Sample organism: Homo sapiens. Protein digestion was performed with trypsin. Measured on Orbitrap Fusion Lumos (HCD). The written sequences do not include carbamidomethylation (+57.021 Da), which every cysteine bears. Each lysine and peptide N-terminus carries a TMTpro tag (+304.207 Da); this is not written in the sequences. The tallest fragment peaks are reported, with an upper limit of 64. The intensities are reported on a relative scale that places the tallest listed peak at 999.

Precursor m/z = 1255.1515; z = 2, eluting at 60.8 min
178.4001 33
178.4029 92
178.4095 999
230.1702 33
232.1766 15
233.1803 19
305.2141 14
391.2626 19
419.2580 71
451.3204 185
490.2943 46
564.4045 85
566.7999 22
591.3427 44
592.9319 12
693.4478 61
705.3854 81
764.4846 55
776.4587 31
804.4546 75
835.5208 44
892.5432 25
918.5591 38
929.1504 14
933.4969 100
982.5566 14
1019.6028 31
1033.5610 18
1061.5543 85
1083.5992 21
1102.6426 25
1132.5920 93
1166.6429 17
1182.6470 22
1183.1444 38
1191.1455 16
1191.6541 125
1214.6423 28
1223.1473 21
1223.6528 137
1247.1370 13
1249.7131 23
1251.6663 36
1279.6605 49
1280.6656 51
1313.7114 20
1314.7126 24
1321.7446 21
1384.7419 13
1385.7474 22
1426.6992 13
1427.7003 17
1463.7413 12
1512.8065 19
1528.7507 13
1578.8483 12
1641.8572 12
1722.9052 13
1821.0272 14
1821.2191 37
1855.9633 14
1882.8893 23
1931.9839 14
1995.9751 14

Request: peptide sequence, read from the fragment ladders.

The precursor ion at m/z 1255.1515 carries charge 2+, so its neutral mass is 2508.288 Da.

y fragments, read from the C-terminus, starting with one water and one proton (19.018):
y1 451.3204: +432.3026 = K(+304.21)
y2 564.4045: +113.0841 = L/I
y3 693.4478: +129.0433 = E
y4 764.4846: +71.0368 = A
y5 835.5208: +71.0362 = A
y6 982.5566: +147.0358 = M(+15.99)
y7 1083.5992: +101.0426 = T
y8 1214.6423: +131.0431 = M
From the final y ion to the full peptide (MH+): 1294.65 = unidentified residues

b series, N-terminal end first, starting from the mass of a proton (1.007):
b1 419.2580: +418.2507 = N with the terminal +304.21
b2 490.2943: +71.0363 = A
b3 591.3427: +101.0484 = T
b4 705.3854: +114.0427 = N
b5 804.4546: +99.0692 = V
b6 933.4969: +129.0423 = E
b7 1061.5543: +128.0574 = Q
b ion 1426.6992: +365.1449 = unidentified residues

Joining the ladders at b 1061.5543 and y 1214.6423: 234.11 = tentatively A + Y, or F + S, or H + P, order unknown

That gives NATNVEQ<gap 234.11>MTM[+15.9949]AAELK; these steps do not settle the rest. Each L may be isoleucine.

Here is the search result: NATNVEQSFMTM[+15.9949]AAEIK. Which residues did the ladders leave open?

- SF: calculated 234.100, observed 234.11
Its calculated mass is 2508.285 Da, and the precursor gives 2508.288.

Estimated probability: 99%
Marked peaks: 305.2141 [intact tag] | 391.2626 [a1] | 419.2580 [b1] | 451.3204 [y1] | 490.2943 [b2] | 564.4045 [y2] | 591.3427 [b3] | 693.4478 [y3] | 705.3854 [b4] | 764.4846 [y4] | 776.4587 [a5] | 804.4546 [b5] | 835.5208 [y5] | 918.5591 [y6-CH4SO] | 933.4969 [b6] | 982.5566 [y6] | 1019.6028 [y7-CH4SO] | 1033.5610 [a7] | 1061.5543 [b7] | 1083.5992 [y7] | 1214.6423 [y8] | 1223.1473 [precursor-CH4SO^2+] | 1384.7419 [y10-CH4SO] | 1426.6992 [b10] | 1427.7003 [b10 M+1] | 1512.8065 [y11-CH4SO] | 1641.8572 [y12-CH4SO]